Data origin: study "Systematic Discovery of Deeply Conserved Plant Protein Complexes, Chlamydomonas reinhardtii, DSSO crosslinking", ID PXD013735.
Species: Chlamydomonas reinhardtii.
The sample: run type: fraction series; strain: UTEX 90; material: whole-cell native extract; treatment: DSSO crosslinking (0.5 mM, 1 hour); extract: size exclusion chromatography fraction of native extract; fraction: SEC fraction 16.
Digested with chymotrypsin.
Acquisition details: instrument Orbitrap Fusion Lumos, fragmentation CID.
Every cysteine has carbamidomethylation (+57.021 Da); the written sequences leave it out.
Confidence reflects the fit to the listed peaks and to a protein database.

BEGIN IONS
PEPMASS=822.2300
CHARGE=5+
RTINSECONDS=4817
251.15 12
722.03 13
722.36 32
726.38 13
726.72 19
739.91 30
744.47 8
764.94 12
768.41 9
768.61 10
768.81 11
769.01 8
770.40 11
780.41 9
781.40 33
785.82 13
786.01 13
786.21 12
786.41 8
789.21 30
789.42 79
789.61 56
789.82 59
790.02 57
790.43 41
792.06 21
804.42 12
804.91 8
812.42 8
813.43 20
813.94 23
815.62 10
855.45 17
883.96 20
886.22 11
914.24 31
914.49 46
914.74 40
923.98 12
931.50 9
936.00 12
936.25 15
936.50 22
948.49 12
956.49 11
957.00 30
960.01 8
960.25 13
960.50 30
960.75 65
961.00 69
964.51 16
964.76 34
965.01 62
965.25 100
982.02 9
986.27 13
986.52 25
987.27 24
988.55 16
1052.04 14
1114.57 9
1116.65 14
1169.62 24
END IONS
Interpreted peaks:
b(2) 251.15
b(13)++ 770.40
b(15)++ 855.45
b(16)++ 883.96
b(17)-H2O++ 931.50
y(17)-NH3++ 948.49
y(17)++ 957.00
y(20)++ 1114.57
Possible peptides:
- LHPTLNQHNLIEEVAGIDTVPNEKKQHQITAAISNSF (tentative, 60%)